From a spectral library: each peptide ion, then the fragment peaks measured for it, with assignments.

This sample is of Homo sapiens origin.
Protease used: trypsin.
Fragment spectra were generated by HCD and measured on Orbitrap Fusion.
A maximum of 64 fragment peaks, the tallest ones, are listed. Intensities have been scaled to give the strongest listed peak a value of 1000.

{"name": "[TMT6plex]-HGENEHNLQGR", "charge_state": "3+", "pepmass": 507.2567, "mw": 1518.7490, "peaks": [[158.0924, 207, "y1-NH3"], [173.1510, 55], [175.1190, 194, "y1"], [175.1558, 73], [180.0765, 60], [184.1184, 115, "b1++"], [198.6306, 52], [200.1400, 102, "NL-CO internal"], [212.6291, 66, "b2++"], [221.1038, 129], [226.2632, 249], [228.1342, 102, "NL internal"], [230.1703, 409, "tag ion"], [232.1408, 198, "y2"], [235.0833, 51], [249.0983, 65], [252.1096, 178, "HN internal"], [263.1525, 129], [277.1492, 165, "b3++"], [311.6614, 137], [320.1740, 93], [325.1632, 129, "b4-H2O++"], [325.6607, 72, "b4-NH3++"], [326.1457, 91], [334.1709, 305, "b4++"], [339.2353, 106, "a1"], [343.1707, 160, "y3-NH3"], [354.1838, 81, "y6-NH3++"], [360.1988, 277, "y3"], [362.6960, 110, "y6++"], [363.1409, 59], [367.2290, 352, "b1"], [384.6972, 57], [398.6932, 171, "b5++"], [409.6965, 55], [424.2524, 150, "b2"], [444.7141, 175], [453.2252, 124], [459.2136, 54], [467.2210, 209, "b6++"], [467.7305, 69], [473.2837, 602, "y4"], [483.2682, 97], [501.2516, 72, "parent-H2O+++"], [501.7411, 55], [501.9223, 57], [515.7383, 53], [524.2429, 235, "b7++"], [553.2910, 337, "b3"], [567.2142, 68], [570.2997, 244, "y5-NH3"], [587.3248, 1000, "y5"], [598.2963, 150], [639.3431, 84, "a4"], [646.7911, 57], [667.3357, 517, "b4"], [673.3001, 51], [724.3858, 333, "y6"], [768.3808, 461, "a5"], [779.3495, 69, "b5-NH3"], [796.3800, 649, "b5"], [853.4342, 57, "y7"], [967.4600, 74, "y8"], [1153.5441, 179, "y10"]]}
Conf.: 99%

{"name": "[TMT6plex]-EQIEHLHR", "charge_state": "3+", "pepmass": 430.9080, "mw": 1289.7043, "peaks": [[156.0770, 95], [158.0914, 128, "y1-NH3"], [173.1494, 75], [175.1184, 418, "y1"], [175.1559, 86], [176.1599, 94], [186.1523, 70], [188.1596, 125], [223.1555, 55], [226.2560, 142], [226.2864, 100], [229.1638, 60], [230.1694, 1000, "tag ion"], [230.1970, 65], [247.1967, 96], [248.1802, 79], [251.1509, 87], [267.1093, 61], [273.2126, 181], [295.1509, 106, "y2-NH3"], [300.1202, 62], [301.2065, 222], [312.1783, 138, "y2"], [323.7076, 124], [345.1965, 125], [358.2263, 59], [359.2064, 318, "b1"], [370.2066, 57], [376.2269, 57], [376.2764, 184], [401.9280, 134], [425.2628, 269, "y3"], [445.2654, 76], [447.3114, 93], [451.2785, 166], [472.8150, 123], [473.3266, 253], [487.2685, 562, "b2"], [530.8323, 59], [557.8397, 68], [558.3461, 71], [558.8398, 90], [560.3596, 304], [562.3182, 201, "y4"], [565.8514, 97], [566.3466, 259], [566.8486, 311], [567.8486, 396], [569.3428, 71], [572.3600, 82, "a3"], [581.3705, 107], [600.3569, 133, "b3"], [631.3931, 139], [633.3881, 60], [691.3640, 76, "y5"], [701.4177, 98], [702.4328, 190], [703.4350, 319], [729.3944, 164, "b4"], [762.4504, 60], [845.5569, 55], [974.5827, 67], [976.5699, 52], [980.5869, 72]]}
Conf.: 99%